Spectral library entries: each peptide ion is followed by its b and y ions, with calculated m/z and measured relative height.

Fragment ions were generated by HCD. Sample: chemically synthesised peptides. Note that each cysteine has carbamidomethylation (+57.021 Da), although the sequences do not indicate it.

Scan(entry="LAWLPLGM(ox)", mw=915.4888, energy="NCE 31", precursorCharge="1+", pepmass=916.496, ions={166.053: (2, "y1"), 185.128: (2, "b2"), 223.075: (17, "y2"), 336.159: (4, "y3"), 371.208: (31, "b3"), 433.212: (100, "y4"), 484.292: (4, "b4"), 546.296: (10, "y5"), 581.345: (4, "b5")})

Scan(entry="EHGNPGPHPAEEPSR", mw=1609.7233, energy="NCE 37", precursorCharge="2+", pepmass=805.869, ions={175.119: (11, "y1"), 267.109: (46, "b2"), 324.130: (25, "b3"), 359.204: (38, "y3"), 438.173: (21, "b4"), 488.246: (20, "y4"), 587.286: (56, "y11++"), 617.289: (5, "y5"), 672.818: (12, "y13++"), 741.348: (6, "y14++"), 785.379: (100, "y7"), 826.359: (9, "b8"), 922.438: (7, "y8"), 1019.490: (34, "y9"), 1076.512: (20, "y10"), 1173.565: (85, "y11"), 1344.629: (25, "y13")})

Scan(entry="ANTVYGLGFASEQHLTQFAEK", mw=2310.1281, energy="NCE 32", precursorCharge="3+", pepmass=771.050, ions={147.113: (56, "y1"), 186.087: (92, "b2"), 276.155: (19, "y2"), 287.135: (100, "b3"), 347.193: (42, "y3"), 386.203: (22, "b4"), 494.261: (37, "y4"), 622.320: (29, "y5"), 659.325: (21, "y11++"), 694.844: (23, "y12++"), 723.367: (78, "y6"), 738.349: (12, "b14++"), 768.378: (19, "y13++"), 796.889: (93, "y14++"), 836.451: (38, "y7"), 845.415: (12, "b16++"), 853.431: (21, "y15++"), 881.942: (59, "y16++"), 909.444: (88, "b17++"), 963.473: (92, "y17++"), 973.510: (49, "y8"), 1063.531: (36, "y19++"), 1101.569: (21, "y9"), 1230.611: (16, "y10"), 1317.643: (51, "y11"), 1388.680: (32, "y12"), 1592.770: (10, "y14")})

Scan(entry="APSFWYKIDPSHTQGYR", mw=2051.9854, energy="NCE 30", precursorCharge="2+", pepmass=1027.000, ions={169.097: (3, "b2"), 175.119: (4, "y1"), 256.129: (4, "b3"), 395.204: (3, "y3"), 403.198: (7, "b4"), 523.262: (2, "y4"), 589.277: (12, "b5"), 624.310: (5, "y5"), 651.333: (5, "y11++"), 732.865: (6, "y12++"), 752.340: (12, "b6"), 761.369: (3, "y6"), 825.905: (7, "y13++"), 848.401: (2, "y7"), 880.435: (8, "b7"), 899.439: (7, "y14++"), 942.955: (6, "y15++"), 945.454: (100, "y8"), 991.481: (9, "y16++"), 993.519: (11, "b8"), 1060.481: (29, "y9"), 1108.546: (25, "b9"), 1173.565: (21, "y10"), 1301.660: (19, "y11"), 1429.690: (1, "b12"), 1464.723: (13, "y12"), 1650.802: (4, "y13"), 1884.903: (1, "y15")})

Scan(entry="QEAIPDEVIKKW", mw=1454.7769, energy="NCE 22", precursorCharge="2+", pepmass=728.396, ions={205.097: (4, "y1"), 258.108: (11, "b2"), 329.146: (22, "b3"), 333.192: (11, "y2"), 442.230: (34, "b4"), 461.287: (6, "y3"), 507.785: (12, "y8++"), 574.371: (3, "y4"), 599.845: (5, "y10++"), 626.351: (13, "b11++"), 802.482: (10, "y6"), 917.509: (3, "y7"), 995.504: (3, "b9"), 1014.562: (100, "y8"), 1123.599: (3, "b10"), 1127.646: (8, "y9"), 1198.683: (16, "y10")})

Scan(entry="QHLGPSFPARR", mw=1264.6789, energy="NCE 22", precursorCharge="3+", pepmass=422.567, ions={175.119: (3, "y1"), 250.159: (7, "y4++"), 266.125: (6, "b2"), 323.693: (1, "y5++"), 367.209: (2, "y6++"), 379.209: (4, "b3"), 415.735: (20, "y7++"), 444.246: (94, "y8++"), 499.310: (6, "y4"), 500.788: (100, "y9++"), 569.317: (4, "y10++")})

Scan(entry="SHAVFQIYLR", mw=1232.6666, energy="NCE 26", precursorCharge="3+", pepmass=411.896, ions={175.119: (25, "y1"), 225.098: (14, "b2"), 226.137: (6, "y3++"), 271.640: (4, "b5++"), 282.679: (3, "y4++"), 288.203: (21, "y2"), 296.135: (35, "b3"), 335.669: (4, "b6++"), 392.211: (2, "b7++"), 395.204: (59, "b4"), 451.266: (100, "y3"), 542.272: (36, "b5"), 564.350: (58, "y4"), 670.331: (28, "b6"), 692.409: (6, "y5"), 783.415: (3, "b7")})

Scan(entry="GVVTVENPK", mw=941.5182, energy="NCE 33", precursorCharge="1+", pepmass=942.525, ions={147.113: (13, "y1"), 157.097: (19, "b2"), 244.166: (100, "y2"), 256.166: (42, "b3"), 357.213: (86, "b4"), 358.208: (82, "y3"), 456.282: (18, "b5"), 487.251: (53, "y4"), 585.324: (19, "b6"), 586.320: (21, "y5"), 687.367: (31, "y6"), 699.367: (7, "b7"), 786.436: (11, "y7")})

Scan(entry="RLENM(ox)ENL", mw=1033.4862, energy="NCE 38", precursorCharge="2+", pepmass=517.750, ions={132.102: (14, "y1"), 246.145: (7, "y2"), 257.143: (3, "b4++"), 270.192: (15, "b2"), 330.660: (23, "b5++"), 395.182: (2, "b6++"), 399.235: (39, "b3"), 513.278: (100, "b4"), 660.313: (40, "b5"), 789.356: (25, "b6"), 903.399: (11, "b7")})

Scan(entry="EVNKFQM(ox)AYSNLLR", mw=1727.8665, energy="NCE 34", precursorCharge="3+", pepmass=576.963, ions={175.119: (22, "y1"), 229.118: (6, "b2"), 288.203: (10, "y2"), 383.216: (2, "y6++"), 401.287: (8, "y3"), 515.330: (22, "y4"), 556.282: (1, "y9++"), 602.362: (100, "y5"), 693.864: (5, "y11++"), 746.383: (2, "b6"), 750.885: (10, "y12++"), 765.425: (56, "y6"), 800.419: (1, "y13++"), 836.462: (32, "y7"), 964.456: (1, "b8"), 983.498: (5, "y8"), 1111.556: (4, "y9"), 1258.625: (3, "y10")})

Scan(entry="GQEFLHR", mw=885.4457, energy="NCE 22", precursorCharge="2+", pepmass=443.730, ions={175.119: (20, "y1"), 186.087: (58, "b2"), 312.178: (24, "y2"), 315.130: (22, "b3"), 351.190: (13, "y5++"), 415.219: (7, "y6++"), 425.262: (27, "y3"), 462.198: (5, "b4"), 572.330: (49, "y4"), 701.373: (100, "y5"), 712.341: (9, "b6")})

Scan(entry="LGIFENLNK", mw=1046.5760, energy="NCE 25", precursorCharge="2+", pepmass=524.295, ions={147.113: (3, "y1"), 171.113: (14, "b2"), 261.156: (10, "y2"), 284.197: (19, "b3"), 374.240: (3, "y3"), 382.701: (3, "y6++"), 431.265: (3, "b4"), 439.243: (29, "y7++"), 467.753: (1, "y8++"), 488.283: (10, "y4"), 560.308: (3, "b5"), 617.325: (29, "y5"), 674.351: (2, "b6"), 764.394: (100, "y6"), 787.435: (2, "b7"), 877.478: (19, "y7"), 901.478: (2, "b8"), 934.499: (48, "y8")})

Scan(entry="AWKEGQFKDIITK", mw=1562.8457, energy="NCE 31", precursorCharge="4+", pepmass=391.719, ions={147.113: (82, "y1"), 181.126: (4, "y3++"), 248.160: (100, "y2"), 258.124: (16, "b2"), 361.245: (29, "y3"), 386.219: (2, "b3"), 432.763: (9, "y7++"), 436.250: (14, "y11+++"), 473.254: (3, "b12+++"), 474.329: (13, "y4"), 496.792: (2, "y8++"), 498.277: (15, "y12+++"), 515.261: (3, "b4"), 525.303: (16, "y9++"), 545.769: (17, "b9++"), 589.356: (31, "y5"), 589.824: (41, "y10++"), 602.311: (5, "b10++"), 653.872: (30, "y11++"), 717.451: (12, "y6"), 864.519: (6, "y7"), 1049.599: (4, "y9"), 1178.642: (2, "y10")})